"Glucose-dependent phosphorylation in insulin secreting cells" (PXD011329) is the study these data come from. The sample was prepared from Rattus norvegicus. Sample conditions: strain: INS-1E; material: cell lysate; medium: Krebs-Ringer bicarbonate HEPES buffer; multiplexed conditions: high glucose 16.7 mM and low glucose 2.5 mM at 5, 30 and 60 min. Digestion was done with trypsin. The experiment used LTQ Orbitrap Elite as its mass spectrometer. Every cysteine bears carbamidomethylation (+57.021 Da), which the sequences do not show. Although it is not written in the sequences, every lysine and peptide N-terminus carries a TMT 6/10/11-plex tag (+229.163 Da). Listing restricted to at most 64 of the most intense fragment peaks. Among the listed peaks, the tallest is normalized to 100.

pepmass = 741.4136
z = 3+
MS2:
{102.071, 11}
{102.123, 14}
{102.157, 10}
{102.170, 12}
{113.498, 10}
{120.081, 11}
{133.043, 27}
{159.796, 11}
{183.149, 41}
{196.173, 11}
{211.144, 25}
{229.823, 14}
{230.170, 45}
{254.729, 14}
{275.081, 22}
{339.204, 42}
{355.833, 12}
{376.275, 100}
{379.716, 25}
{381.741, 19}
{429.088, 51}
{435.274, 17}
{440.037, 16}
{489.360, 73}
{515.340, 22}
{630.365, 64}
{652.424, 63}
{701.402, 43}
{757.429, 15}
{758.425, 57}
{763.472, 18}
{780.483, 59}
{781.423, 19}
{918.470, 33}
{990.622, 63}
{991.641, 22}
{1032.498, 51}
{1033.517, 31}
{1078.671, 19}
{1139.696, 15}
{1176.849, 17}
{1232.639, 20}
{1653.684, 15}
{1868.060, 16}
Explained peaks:
- y1, 376.275
- y2, 489.360
- y3, 652.424
- y4, 780.483
- y6, 990.622
- b3, 515.340
- b4, 630.365
- b5, 701.402
- b6, 758.425
- b8, 1032.498
- internal PL-CO, 183.149
- internal PL, 211.144
- internal CN, 275.081
- internal PLQ, 339.204
- immonium C(cam), 133.043
- tag ion, 230.170
Best hit: ALTDAGCNLSPLQYIK - 0.99
PTMs: only the fixed ones
Monoisotopic mass: 2221.2182 Da
Mass error: +0.3 ppm
Matched intensity: 62%
Protein: Sec1 family domain-containing protein 1 (Scfd1, Q62991)
Location: 474-489